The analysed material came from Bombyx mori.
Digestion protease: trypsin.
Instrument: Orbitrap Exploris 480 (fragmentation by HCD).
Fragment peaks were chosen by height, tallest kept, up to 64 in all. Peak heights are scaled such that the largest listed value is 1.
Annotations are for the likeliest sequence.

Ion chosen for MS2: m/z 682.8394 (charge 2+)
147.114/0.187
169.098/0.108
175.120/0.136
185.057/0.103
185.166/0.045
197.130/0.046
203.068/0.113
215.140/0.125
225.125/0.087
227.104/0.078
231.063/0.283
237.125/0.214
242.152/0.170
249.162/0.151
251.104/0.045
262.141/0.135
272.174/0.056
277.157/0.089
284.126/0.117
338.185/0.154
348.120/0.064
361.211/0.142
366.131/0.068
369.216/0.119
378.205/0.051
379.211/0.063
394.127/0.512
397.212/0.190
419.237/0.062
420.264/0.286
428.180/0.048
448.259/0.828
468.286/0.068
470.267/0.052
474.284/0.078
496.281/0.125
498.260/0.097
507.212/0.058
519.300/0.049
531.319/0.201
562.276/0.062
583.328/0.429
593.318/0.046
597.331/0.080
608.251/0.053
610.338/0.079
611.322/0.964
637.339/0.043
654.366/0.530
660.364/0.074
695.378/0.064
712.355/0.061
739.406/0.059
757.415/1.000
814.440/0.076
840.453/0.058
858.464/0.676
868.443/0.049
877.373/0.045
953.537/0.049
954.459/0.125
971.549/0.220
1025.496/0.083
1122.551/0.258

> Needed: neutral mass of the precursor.
1363.664 Da. Working: subtract the proton mass 1.00728 from the m/z, then multiply by 2.

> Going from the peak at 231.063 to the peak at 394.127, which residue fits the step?
Observed difference: 163.064. Matching residue: tyrosine (Y). Residue mass: 163.063.

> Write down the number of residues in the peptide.
12 residues in total.

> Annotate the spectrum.
y1 +K (147.11), y2 +D (262.14), y3 +V (361.21), y5 +GL (531.32), y6 +E (660.36), y7 +P (757.42), y7^2 (379.21), y8 +T (858.46), y9 +L (971.55), b2 +DD (231.06), b3 +Y (394.13), b4 +L (507.21), y7-H2O (739.41), y8-H2O (840.45), y9-H2O (953.54), a2 (203.07), a3 (366.13), internal PEG (284.13), internal YLT (378.21), internal PEGL (397.21), internal PEGLV (496.28)

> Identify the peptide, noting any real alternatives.
DDYLTPEGLVDK, 99%

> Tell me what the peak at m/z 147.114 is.
The peak at m/z 147.114 comes from y1, that is, the last residue (K), charge 1+.

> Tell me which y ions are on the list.
y1, y2, y3, y5, y6, y7, y8 and y9.

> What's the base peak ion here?
The annotation at m/z 757.415 is y7, which stands for the last 7 residues (PEGLVDK), charge 1+.

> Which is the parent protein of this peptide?
Vitellogenin (VG, Q27309), residues 1611 to 1622; it is shared, with other genes numbering 1.